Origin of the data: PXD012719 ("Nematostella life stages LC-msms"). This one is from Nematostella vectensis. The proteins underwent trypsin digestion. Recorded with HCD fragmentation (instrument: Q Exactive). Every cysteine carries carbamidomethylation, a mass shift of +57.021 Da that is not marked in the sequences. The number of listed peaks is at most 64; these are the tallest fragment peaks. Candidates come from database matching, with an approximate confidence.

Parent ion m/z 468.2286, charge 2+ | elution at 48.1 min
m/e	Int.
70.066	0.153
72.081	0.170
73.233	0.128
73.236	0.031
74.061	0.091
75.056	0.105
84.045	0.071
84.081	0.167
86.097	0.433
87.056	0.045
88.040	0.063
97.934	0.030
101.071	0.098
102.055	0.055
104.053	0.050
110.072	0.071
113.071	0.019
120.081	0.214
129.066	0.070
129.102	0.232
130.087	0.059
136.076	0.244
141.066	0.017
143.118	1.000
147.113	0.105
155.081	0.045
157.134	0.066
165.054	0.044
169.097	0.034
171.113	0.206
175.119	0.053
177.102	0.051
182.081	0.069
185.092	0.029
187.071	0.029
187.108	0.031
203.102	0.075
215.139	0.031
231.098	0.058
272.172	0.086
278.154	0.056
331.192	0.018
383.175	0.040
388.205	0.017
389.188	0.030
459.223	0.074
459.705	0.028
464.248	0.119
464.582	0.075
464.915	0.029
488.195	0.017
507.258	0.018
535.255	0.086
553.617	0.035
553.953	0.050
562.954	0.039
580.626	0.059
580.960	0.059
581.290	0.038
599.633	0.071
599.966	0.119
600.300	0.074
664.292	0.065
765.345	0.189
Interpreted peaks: {"147.113": "y1", "278.154": "y2", "535.255": "y4", "664.292": "y5", "765.345": "y6", "383.175": "y6²⁺", "171.113": "b2", "129.102": "y1-H2O", "130.087": "y1-NH3", "388.205": "y3-H2O", "389.188": "y3-NH3", "143.118": "a2", "459.223": "prec-H2O²⁺", "488.195": "int(TEEQ)", "74.061": "imm T", "84.045": "imm E-H2O", "84.081": "imm K-NH3", "86.097": "imm L/I", "101.071": "imm Q", "102.055": "imm E", "104.053": "imm M"}
Rank 1: GITEEQMK (99%)
Theoretical neutral mass: 934.4430 Da; Precursor mass error: -0.4 ppm; Intensity explained: 52%; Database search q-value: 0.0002; Neutral mass: 934.443 Da; Residues whose order the peaks leave open: G1-I2, E5-Q6